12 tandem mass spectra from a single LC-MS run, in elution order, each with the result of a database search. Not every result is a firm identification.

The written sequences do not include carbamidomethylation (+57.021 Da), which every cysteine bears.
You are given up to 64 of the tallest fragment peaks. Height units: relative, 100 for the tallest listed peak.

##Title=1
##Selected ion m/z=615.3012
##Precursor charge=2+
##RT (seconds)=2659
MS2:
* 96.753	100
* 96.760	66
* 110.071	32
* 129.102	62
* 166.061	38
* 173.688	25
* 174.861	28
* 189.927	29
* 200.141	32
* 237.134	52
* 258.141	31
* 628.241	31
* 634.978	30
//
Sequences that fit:
1. VHESQIMGGSGK 60%
Marked peaks: b2 237.134; y1-18 129.102; Imm-H 110.071

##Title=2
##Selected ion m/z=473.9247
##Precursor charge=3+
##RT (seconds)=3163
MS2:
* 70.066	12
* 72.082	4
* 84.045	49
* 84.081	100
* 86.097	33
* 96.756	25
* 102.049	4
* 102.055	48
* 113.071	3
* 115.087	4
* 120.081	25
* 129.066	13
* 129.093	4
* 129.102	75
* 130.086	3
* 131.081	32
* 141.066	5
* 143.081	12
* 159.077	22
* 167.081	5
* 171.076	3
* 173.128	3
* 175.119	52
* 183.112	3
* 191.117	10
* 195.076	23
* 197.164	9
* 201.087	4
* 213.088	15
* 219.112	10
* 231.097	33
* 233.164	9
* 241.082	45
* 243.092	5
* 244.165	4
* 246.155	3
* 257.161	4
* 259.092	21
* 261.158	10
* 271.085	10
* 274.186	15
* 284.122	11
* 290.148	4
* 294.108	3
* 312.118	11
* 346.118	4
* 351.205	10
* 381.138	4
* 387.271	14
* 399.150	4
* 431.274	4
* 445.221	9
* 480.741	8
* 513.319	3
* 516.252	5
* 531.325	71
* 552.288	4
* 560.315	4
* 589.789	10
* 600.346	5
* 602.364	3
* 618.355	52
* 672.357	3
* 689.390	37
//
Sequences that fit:
1. KLFAAAEEEQKR 99%
Marked peaks: y1 175.119; y3 431.274; y4 560.315; y7^2 445.221; y8^2 480.741; y9^2 516.252; y10^2 589.789; b5 531.325; b6 602.364; b5-18 513.319; b5-18^2 257.161; FAA internal 290.148; Imm-E-18 84.045; Imm-K-17 84.081; Imm-L/I 86.097; Imm-E 102.055; Imm-F 120.081

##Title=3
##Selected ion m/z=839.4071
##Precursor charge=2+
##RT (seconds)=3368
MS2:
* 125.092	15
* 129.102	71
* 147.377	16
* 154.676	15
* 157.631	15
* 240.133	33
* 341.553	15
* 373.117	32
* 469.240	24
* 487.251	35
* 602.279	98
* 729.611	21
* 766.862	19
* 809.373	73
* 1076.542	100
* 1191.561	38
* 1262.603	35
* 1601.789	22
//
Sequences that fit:
1. GTEKADPDVEFRGEK 60%
Marked peaks: y9 1076.542; y10 1191.561; y11 1262.603; b5 487.251; b6 602.279; y1-18 129.102; b5-18 469.240

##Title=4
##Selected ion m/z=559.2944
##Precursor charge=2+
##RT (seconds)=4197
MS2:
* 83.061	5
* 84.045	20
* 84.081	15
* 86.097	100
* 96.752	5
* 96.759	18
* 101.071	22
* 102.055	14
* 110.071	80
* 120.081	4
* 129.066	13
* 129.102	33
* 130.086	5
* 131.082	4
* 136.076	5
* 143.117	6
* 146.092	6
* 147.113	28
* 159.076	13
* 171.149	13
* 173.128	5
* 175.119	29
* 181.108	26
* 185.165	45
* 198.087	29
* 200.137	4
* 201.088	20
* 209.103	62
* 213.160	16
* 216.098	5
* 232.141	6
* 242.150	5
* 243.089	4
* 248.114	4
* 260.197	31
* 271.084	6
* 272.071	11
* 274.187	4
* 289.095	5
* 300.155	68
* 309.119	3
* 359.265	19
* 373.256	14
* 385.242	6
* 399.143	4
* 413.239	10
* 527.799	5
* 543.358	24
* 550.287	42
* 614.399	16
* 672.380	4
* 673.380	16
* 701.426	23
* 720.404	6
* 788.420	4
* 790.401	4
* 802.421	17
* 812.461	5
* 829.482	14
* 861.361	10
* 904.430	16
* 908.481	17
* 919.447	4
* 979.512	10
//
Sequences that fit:
1. QCQSAGIVVR 99%
Marked peaks: y1 175.119; y2 274.187; y3 373.256; y5 543.358; y6 614.399; y7 701.426; y8 829.482; b2 289.095; y8-17 812.461; b2-18 271.084; b2-17 272.071; b3-18 399.143; a1 101.071; precursor-18^2 550.287; SAG-18 internal 198.087; SAG internal 216.098; AGI internal 242.150; Imm-Q-17 84.045; Imm-L/I 86.097

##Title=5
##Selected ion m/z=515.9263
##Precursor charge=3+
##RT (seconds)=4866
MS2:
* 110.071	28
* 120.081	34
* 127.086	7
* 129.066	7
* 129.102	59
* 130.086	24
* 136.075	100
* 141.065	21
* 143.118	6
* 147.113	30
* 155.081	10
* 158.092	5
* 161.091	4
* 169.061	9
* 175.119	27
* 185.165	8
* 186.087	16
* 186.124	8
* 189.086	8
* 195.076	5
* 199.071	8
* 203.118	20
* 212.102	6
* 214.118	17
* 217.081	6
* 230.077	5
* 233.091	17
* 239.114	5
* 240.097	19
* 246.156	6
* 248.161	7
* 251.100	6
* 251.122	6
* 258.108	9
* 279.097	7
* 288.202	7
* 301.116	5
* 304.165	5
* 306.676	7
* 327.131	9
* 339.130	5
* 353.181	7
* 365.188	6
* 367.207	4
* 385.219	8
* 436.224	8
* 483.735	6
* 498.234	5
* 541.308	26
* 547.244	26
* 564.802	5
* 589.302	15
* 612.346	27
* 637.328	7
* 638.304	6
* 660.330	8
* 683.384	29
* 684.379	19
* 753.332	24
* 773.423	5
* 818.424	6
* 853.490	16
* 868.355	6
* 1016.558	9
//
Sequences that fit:
1. ANDTQYGLAAGVHTK 99%
Marked peaks: y1 147.113; y2 248.161; y3 385.219; y5 541.308; y6 612.346; y6^2 306.676; y7 683.384; y9 853.490; y10 1016.558; b2 186.087; b3 301.116; y1-18 129.102; y1-17 130.086; y3-18 367.207; b2-17 169.061; a2 158.092; AG internal 129.066; DT-28 internal 189.086; DT-18 internal 199.071; DT internal 217.081; ND internal 230.077; HT internal 239.114; Imm-H 110.071; Imm-Y 136.075

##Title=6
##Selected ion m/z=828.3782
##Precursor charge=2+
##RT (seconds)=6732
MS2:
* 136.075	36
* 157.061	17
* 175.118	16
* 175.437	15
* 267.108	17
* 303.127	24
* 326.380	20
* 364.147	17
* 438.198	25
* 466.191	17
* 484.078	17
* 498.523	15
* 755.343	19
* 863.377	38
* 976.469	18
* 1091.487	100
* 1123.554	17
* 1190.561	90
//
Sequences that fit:
1. SSAGYVDIENTQSER 90%
Marked peaks: y1 175.118; y7 863.377; y8 976.469; y9 1091.487; y10 1190.561; b4 303.127; b5 466.191; b2-18 157.061; a5 438.198; Imm-Y 136.075

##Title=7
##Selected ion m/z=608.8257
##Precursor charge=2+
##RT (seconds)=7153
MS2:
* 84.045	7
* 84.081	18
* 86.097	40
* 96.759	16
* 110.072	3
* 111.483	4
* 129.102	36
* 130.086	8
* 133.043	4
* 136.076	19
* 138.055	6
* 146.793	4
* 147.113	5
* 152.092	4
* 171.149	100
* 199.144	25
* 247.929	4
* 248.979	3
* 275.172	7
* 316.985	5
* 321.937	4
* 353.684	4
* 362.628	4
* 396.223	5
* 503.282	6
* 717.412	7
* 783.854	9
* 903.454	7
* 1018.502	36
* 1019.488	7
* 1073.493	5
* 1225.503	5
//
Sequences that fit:
1. VVDGETIVEGAK 90%
Marked peaks: y1 147.113; y3 275.172; y5 503.282; y7 717.412; y10 1018.502; b2 199.144; y1-18 129.102; y1-17 130.086; a2 171.149; Imm-E-18 84.045; Imm-K-17 84.081; Imm-L/I 86.097

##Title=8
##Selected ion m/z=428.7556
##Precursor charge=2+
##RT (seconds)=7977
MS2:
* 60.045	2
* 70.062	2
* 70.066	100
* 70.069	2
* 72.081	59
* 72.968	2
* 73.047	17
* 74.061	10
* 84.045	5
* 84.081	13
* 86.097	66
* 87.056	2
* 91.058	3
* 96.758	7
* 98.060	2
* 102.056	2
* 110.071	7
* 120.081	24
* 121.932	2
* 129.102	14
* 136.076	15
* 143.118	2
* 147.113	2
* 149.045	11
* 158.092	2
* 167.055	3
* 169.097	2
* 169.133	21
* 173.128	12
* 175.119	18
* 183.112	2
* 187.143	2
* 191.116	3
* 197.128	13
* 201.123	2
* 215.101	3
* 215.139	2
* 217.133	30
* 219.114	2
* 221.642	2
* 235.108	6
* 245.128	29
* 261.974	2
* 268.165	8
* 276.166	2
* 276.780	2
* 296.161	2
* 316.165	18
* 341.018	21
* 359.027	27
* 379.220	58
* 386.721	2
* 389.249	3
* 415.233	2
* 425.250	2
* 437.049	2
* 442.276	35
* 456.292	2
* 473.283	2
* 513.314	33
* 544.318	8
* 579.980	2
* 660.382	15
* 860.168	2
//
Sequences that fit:
1. VPFAPAVR 95%
Marked peaks: y1 175.119; y4 442.276; y4^2 221.642; y5 513.314; y6 660.382; y7^2 379.220; b2 197.128; b4 415.233; y1-17 158.092; y4-17 425.250; a2 169.133; AP internal 169.097; FA-28 internal 191.116; PF-28 internal 217.133; FA internal 219.114; PF internal 245.128; PAV internal 268.165; PFA internal 316.165; Imm-P 70.066; Imm-V 72.081; Imm-F 120.081

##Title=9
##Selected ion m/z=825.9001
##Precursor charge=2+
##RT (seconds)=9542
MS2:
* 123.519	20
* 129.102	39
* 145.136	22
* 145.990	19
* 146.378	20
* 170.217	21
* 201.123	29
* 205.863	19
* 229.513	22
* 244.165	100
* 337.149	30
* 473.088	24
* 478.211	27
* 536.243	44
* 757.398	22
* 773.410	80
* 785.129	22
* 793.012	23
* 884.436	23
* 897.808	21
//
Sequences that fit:
1. (pyro)-QPQQADVQPVVSDEK 90%
Marked peaks: y4 478.211; y7 773.410; b3 337.149; b5 536.243; y1-18 129.102; y8-17 884.436

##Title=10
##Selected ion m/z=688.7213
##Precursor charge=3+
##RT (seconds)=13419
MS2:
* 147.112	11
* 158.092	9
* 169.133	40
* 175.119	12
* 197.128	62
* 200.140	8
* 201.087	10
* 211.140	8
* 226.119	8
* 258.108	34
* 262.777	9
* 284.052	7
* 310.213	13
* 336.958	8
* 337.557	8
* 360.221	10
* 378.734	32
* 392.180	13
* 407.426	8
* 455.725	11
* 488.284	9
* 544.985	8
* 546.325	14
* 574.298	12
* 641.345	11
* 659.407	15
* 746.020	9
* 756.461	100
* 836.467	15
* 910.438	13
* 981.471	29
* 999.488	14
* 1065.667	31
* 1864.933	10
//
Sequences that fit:
1. FVHGTVAESAPVIPISAQLK 90%
Marked peaks: y1 147.112; y5 546.325; y6 659.407; y7 756.461; y7^2 378.734; y10 1065.667; b6 641.345; b10 999.488; b9-18 910.438; b9-18^2 455.725; b10-18 981.471; PV-28 internal 169.133; PV internal 197.128; AE internal 201.087; PVI internal 310.213

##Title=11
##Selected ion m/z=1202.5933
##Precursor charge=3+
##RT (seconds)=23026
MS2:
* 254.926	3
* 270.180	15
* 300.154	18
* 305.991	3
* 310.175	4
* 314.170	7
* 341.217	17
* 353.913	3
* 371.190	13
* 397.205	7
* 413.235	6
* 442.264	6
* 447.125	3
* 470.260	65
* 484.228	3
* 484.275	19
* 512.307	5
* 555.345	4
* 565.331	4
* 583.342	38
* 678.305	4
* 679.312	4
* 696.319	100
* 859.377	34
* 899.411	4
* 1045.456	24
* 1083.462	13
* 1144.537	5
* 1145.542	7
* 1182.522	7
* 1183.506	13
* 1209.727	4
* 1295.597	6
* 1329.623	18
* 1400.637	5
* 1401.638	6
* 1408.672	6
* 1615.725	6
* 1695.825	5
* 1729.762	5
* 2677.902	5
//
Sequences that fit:
1. AVVAEIPADPANTESEAVILSQAGQVWYPDSSYK 90%
Marked peaks: y2 310.175; y3 397.205; y6 696.319; y7 859.377; y8 1045.456; y9 1144.537; y11 1329.623; y12 1400.637; y14 1615.725; b3 270.180; b4 341.217; b5 470.260; b6 583.342; y6-18 678.305; b6-18 565.331; a5 442.264; a6 555.345; VAE internal 300.154; AEI internal 314.170; VAEI internal 413.235; y12+i 1401.638

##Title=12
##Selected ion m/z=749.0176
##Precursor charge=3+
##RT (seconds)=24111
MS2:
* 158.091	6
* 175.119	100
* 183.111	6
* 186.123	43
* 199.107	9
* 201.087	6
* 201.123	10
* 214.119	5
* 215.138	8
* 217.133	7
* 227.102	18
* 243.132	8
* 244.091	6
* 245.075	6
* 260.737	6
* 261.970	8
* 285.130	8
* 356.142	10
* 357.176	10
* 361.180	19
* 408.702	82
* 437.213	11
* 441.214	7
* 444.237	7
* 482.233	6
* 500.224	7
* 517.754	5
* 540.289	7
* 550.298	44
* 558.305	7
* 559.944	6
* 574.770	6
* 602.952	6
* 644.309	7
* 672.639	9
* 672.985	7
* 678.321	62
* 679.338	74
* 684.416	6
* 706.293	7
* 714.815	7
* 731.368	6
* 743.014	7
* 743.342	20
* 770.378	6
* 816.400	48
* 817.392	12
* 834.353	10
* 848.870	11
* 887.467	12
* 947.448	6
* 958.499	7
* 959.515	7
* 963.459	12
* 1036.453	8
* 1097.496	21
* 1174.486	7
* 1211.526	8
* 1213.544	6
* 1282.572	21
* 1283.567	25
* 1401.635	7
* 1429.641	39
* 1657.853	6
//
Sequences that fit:
1. (pyro)-QTPEEMRLENAFHEIFDR 90%
Marked peaks: y1 175.119; y3 437.213; y4 550.298; y5 679.338; y6 816.400; y6^2 408.702; y7 963.459; y7^2 482.233; y8^2 517.754; y9^2 574.770; y16^3 678.321; b9 1097.496; b10 1211.526; b11 1282.572; b12 1429.641; y1-17 158.091; a12 1401.635; precursor-18^3 743.014; precursor-17^3 743.342; TP internal 199.107; LE-28 internal 215.138; PE internal 227.102; LE internal 243.132; EN internal 244.091; PEE internal 356.142; LEN internal 357.176; b11+i 1283.567

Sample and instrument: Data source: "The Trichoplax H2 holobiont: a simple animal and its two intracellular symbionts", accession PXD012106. Taxon: Trichoplax sp. H2. Metaproteomics of whole Trichoplax H2 animals hosting two intracellular bacterial symbionts. Pooled samples of 10 or 30 individuals were analysed to characterise symbiont physiology. No experimental contrast between conditions is designed. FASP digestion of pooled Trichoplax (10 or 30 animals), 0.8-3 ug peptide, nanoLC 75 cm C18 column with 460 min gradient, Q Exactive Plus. Conditions of this sample: material: whole animals. The enzyme used for digestion was trypsin. Fragmentation was done with HCD.